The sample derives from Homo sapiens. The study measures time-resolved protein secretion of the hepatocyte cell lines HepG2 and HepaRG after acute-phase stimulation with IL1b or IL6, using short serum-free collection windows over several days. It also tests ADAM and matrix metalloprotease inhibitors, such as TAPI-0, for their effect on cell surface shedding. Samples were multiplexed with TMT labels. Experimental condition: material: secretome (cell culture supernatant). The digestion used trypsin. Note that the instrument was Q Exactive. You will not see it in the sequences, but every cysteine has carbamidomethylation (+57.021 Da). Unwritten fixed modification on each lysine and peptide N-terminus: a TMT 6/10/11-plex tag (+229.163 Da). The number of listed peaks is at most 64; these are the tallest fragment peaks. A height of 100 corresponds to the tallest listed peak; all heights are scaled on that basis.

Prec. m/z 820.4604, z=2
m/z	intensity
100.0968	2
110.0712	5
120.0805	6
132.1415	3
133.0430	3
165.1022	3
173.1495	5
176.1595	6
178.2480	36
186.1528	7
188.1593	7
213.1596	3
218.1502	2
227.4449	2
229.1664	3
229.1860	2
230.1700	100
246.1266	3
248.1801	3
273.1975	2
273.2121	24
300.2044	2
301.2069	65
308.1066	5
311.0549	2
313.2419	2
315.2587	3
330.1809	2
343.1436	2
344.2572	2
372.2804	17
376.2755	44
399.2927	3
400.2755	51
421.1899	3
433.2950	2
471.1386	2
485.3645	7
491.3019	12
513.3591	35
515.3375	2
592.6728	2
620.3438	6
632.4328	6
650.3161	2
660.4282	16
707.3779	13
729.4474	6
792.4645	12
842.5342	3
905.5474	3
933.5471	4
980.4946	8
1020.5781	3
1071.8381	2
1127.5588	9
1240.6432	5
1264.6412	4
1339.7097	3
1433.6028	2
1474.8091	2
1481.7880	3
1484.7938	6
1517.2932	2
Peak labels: Imm-F (120.0805); Imm-C(cam) (133.0430); internal VL (213.1596); whole tag (230.1700); a1 (273.2121); b1 (301.2069); internal FC (308.1066); a2 (372.2804); y1 (376.2755); b2 (400.2755); internal LFC (421.1899); a3 (485.3645); y2 (491.3019); b3 (513.3591); y3 (620.3438); a4 (632.4328); b4 (660.4282); y4 (707.3779); a6 (905.5474); b6 (933.5471); y6 (980.4946); b7 (1020.5781); y7 (1127.5588); y8 (1240.6432); b9 (1264.6412); y9 (1339.7097)
Peptide call: AVLFCLSEDK (0.99)
Chemical formula: C68[13C]8H124N14[15N]2O21S | Mass error: +0.3 ppm | Matched intensity: 75% | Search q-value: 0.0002 | Order not fixed by the main ion series: C5-L6